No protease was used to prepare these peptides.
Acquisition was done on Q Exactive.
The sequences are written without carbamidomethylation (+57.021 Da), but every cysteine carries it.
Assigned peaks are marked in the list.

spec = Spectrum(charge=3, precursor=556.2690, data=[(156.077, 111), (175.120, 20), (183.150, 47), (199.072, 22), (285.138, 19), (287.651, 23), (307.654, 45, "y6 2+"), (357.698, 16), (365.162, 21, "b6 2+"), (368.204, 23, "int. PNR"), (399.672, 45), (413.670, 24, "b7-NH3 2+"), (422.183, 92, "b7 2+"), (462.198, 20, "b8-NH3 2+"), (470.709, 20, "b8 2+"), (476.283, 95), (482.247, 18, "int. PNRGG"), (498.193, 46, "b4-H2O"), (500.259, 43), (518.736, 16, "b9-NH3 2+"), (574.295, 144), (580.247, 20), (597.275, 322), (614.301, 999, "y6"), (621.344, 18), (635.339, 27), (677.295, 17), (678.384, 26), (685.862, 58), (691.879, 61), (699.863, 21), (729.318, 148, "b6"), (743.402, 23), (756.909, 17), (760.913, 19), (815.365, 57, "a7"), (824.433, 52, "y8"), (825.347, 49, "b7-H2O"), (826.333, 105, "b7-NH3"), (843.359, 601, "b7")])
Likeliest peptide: EDRDVNNPLPNRGGN [90%]
PTMs: none
Formula: C66H107N25O26
Error: +2.0 ppm
Explained intensity: 66%
Source protein: N-acetylgalactosaminyltransferase 7 (Galnt7, Q80VA0)
Order taken from the database: E1-N6, P10-N15